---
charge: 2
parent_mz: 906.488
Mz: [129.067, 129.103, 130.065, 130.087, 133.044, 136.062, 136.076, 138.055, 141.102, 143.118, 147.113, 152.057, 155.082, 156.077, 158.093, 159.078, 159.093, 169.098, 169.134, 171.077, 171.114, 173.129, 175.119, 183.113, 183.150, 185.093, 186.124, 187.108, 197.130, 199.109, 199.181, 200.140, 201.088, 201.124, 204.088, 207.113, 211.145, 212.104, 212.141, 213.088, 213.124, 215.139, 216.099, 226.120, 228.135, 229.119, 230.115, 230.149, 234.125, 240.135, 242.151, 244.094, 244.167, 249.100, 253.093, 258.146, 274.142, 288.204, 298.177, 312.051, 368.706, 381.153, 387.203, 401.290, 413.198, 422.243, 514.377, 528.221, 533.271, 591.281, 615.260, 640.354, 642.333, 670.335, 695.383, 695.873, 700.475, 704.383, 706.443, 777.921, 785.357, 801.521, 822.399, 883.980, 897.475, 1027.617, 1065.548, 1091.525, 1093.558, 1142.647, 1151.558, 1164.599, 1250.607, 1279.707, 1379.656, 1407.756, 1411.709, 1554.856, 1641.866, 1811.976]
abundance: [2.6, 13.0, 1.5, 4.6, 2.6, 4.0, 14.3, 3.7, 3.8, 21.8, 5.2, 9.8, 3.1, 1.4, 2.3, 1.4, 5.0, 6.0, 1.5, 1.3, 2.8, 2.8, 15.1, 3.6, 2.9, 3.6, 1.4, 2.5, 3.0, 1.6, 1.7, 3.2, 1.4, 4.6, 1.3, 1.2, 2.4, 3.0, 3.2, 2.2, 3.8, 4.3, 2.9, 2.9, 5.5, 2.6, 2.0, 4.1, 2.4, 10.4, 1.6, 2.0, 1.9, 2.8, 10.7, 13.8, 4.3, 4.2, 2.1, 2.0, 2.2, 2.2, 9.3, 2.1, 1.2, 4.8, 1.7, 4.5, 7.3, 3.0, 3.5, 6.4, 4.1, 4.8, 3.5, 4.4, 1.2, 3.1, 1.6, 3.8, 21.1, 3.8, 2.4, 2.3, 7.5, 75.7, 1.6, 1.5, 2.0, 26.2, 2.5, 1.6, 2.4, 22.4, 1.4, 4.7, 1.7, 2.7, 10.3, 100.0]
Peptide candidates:
  [Carbamidomethyl]-LSFQHDPETSVLILR - 0.85
Modified residues: carbamidomethylation on the N-terminus; Calculated mass: 1810.9577 Da; Backbone bonds with an ion: 12 of 14; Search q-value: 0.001; From protein: Neutral alpha-glucosidase AB (Ganab, Q8BHN3); Position in protein: 915-929; Organism: Mus musculus; Stretches of unproven order: P7-E8, S10-V11
Peak labels: 175.12 -> y1 | 288.20 -> y2 | 401.29 -> y3 | 514.38 -> y4 | 700.48 -> y6 | 801.52 -> y7 | 1027.62 -> y9 | 1142.65 -> y10 | 1279.71 -> y11 | 640.35 -> y11(2+) | 1407.76 -> y12 | 704.38 -> y12(2+) | 777.92 -> y13(2+) | 1641.87 -> y14 | 171.11 -> b1 | 258.15 -> b2 | 533.27 -> b4 | 670.34 -> b5 | 785.36 -> b6 | 158.09 -> y1-NH3 | 695.38 -> y12-H2O(2+) | 695.87 -> y12-NH3(2+) | 240.14 -> b2-H2O | 387.20 -> b3-H2O | 143.12 -> a1 | 230.15 -> a2 | 897.48 -> precursor-H2O(2+) | 1811.98 -> precursor | 169.10 -> internal-SV-H2O | 185.09 -> internal-DP-CO | 187.11 -> internal-SV | 213.09 -> internal-DP | 253.09 -> internal-HD | 381.15 -> internal-QHD | 413.20 -> internal-FQH | 528.22 -> internal-FQHD

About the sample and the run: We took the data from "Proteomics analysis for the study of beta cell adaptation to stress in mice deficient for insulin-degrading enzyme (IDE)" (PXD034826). Origin (species): Mus musculus. Sample details: strain: NOD; material: pancreatic islets. Proteins were digested with trypsin. The mass spectrometer used for acquisition was timsTOF. Where isotope peaks gave a fragment's charge, it was converted to its singly charged m/z.